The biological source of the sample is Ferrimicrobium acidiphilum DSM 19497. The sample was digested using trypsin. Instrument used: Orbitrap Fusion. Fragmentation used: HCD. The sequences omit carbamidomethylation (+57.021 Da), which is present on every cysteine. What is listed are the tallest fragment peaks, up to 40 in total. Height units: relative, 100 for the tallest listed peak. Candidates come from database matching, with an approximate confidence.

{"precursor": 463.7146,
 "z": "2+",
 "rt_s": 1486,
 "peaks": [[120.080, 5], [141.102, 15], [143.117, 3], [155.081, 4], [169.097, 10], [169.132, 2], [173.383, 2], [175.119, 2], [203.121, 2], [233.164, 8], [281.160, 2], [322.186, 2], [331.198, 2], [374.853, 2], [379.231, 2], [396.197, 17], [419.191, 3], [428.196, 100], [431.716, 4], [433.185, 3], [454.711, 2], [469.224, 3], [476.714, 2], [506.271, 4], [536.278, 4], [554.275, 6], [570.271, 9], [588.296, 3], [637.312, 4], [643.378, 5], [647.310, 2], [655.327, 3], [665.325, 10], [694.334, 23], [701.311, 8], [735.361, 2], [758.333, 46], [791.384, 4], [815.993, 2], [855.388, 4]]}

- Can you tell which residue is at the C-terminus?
  R (arginine).

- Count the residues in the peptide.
  A total of 8 residues.

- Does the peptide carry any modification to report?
  Yes, the peptide carries oxidation on M6.

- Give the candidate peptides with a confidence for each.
  APGMTM(+15.99)FR 95%

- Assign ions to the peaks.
  y7^2+ 428.196, y6 758.333, y6-CH4SO 694.334, y7-CH4SO^2+ 396.197, a2 141.102, b2 169.097, y4 570.271, y5 701.311, F immonium 120.080, precursor-CH4SO^2+ 431.716, int PG 155.081, y5-CH4SO 637.312, y7 855.388, y7-CH4SO 791.384, y4-CH4SO 506.271, y3 469.224, y7-H2O^2+ 419.191, y2 322.186, y1 175.119, precursor-H2O^2+ 454.711

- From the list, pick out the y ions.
  y1, y2, y3, y4, y5, y6 and y7.

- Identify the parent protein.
  Cytochrome c oxidase subunit 1 (ctaD1, A0A0D8FWS3), residues 196 to 203.

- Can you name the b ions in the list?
  b2.

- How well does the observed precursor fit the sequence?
  We calculate m/z 463.7148, so the error is -0.4 ppm.